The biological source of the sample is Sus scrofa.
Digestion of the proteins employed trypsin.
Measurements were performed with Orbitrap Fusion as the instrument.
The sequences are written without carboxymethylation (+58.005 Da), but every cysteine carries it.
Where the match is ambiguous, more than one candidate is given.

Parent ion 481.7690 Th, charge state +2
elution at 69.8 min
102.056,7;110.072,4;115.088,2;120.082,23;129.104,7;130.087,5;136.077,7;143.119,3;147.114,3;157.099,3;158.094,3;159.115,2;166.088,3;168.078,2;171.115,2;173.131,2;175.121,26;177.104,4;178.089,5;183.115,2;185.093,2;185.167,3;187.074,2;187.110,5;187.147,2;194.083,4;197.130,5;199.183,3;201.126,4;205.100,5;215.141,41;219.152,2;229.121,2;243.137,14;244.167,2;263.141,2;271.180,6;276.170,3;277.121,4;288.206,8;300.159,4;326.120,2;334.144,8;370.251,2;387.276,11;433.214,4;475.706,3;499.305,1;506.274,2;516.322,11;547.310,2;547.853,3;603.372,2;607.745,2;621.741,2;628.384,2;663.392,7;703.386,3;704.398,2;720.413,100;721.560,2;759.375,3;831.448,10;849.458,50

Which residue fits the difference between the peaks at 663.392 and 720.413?
The match is glycine (G): gap 57.021, residue mass 57.021.

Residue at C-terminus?
R, arginine.

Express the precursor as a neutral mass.
961.523 Da, the result of (m/z minus 1.00728) times 2.

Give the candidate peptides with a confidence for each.
IEGFEVLR (prob. 99%)

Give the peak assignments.
175.121 = y1 +R, 288.206 = y2 +L, 387.276 = y3 +V, 516.322 = y4 +E, 663.392 = y5 +F, 720.413 = y6 +G, 849.458 = y7 +E, 243.137 = b2 +IE, 300.159 = b3 +G, 158.094 = y1-NH3, 271.180 = y2-NH3, 370.251 = y3-NH3, 703.386 = y6-NH3, 831.448 = y7-H2O, 215.141 = a2, 177.104 = int. GF-CO, 187.074 = int. EG, 201.126 = int. EV-CO, 205.100 = int. GF, 229.121 = int. EV, 277.121 = int. FE, 334.144 = int. EGF, 433.214 = int. GFEV, 102.056 = imm(E), 120.082 = imm(F)

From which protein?
Protein phosphatase 1 regulatory subunit 7 (A0A4X1T0A4), residues 91 to 98 (shared; other genes: 8).

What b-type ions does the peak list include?
b2 and b3.